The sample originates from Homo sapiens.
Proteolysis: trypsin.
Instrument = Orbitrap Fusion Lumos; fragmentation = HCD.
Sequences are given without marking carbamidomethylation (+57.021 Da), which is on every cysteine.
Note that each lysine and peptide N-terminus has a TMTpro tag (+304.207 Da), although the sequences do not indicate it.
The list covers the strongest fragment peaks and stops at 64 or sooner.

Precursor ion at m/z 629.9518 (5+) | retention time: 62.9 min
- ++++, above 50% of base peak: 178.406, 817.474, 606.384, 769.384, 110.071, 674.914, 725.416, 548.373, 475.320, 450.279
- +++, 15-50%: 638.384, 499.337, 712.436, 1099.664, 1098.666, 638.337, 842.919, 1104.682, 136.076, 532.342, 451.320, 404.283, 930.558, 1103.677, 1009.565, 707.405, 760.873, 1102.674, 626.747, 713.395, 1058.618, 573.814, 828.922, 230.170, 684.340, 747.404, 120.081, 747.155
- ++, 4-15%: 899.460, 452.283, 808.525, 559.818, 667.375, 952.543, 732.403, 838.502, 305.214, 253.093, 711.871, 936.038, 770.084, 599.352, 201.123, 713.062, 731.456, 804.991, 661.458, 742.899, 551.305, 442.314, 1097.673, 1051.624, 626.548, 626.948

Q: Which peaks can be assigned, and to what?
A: y1 (451.320) | y2^2 (442.314) | y3^2 (499.337) | y5^2 (606.384) | y6^2 (674.914) | y6^3 (450.279) | y7^2 (731.456) | y8^2 (804.991) | y10^2 (936.038) | y11^3 (667.375) | y12^3 (713.062) | y14^3 (770.084) | b1 (404.283) | b2 (475.320) | b3 (638.384) | b4 (725.416) | b5 (838.502) | b6 (952.543) | b7 (1009.565) | b8^2 (573.814) | b9^2 (638.337) | b10^2 (711.871) | b11^2 (769.384) | b12^2 (842.919) | b13^2 (899.460) | b4-H2O (707.405) | b11-NH3^2 (760.873) | p-NH3^5 (626.548) | int(SL) (201.123) | int(HD) (253.093) | imm. H (110.071) | imm. F (120.081) | imm. Y (136.076) | whole tag (305.214) | p-NH3^5 13C (626.747) | p-NH3^5 13C2 (626.948) | y12^3 13C (713.395)

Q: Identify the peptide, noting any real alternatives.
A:
- VAYSLNGHEFDFIHDVNKK, 99%

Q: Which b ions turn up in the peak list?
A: b1, b2, b3, b4, b5, b6, b7, b8, b9, b10, b11, b12 and b13.